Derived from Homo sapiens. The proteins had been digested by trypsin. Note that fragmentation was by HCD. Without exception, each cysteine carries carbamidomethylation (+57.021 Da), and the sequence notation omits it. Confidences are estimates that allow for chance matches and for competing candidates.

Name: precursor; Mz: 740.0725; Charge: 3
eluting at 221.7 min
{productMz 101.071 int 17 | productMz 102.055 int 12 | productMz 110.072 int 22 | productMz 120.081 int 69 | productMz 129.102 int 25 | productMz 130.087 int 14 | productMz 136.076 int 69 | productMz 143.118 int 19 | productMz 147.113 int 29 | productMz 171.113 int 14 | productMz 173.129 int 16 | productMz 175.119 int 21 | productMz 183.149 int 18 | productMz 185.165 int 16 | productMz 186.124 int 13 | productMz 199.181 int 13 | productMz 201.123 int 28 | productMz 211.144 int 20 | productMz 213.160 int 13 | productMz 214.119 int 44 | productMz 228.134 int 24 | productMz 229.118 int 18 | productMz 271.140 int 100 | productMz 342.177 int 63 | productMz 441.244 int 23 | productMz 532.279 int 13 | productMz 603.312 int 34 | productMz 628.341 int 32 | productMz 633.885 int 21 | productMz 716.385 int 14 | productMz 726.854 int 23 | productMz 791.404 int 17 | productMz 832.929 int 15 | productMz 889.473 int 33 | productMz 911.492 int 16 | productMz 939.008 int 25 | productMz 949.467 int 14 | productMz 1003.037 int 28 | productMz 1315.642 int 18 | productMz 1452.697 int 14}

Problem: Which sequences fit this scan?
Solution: {"(+43.01)-GLGAVILVHAENGDLIAQEQK": "high, 90%"}

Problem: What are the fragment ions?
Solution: {"147.113": "y1", "532.279": "y4", "603.312": "y5", "716.385": "y6", "1315.642": "y12", "1452.697": "y13", "726.854": "y13^2", "832.929": "y15^2", "889.473": "y16^2", "939.008": "y17^2", "1003.037": "y19^2", "214.119": "b2", "271.140": "b3", "342.177": "b4", "441.244": "b5", "129.102": "y1-H2O", "130.087": "y1-NH3", "186.124": "a2", "143.118": "int. LG-CO", "171.113": "int. LG", "185.165": "int. VI-CO", "201.123": "int. DL-CO", "213.160": "int. VI", "228.134": "int. GAV", "229.118": "int. DL", "101.071": "imm Q", "102.055": "imm E", "110.072": "imm H"}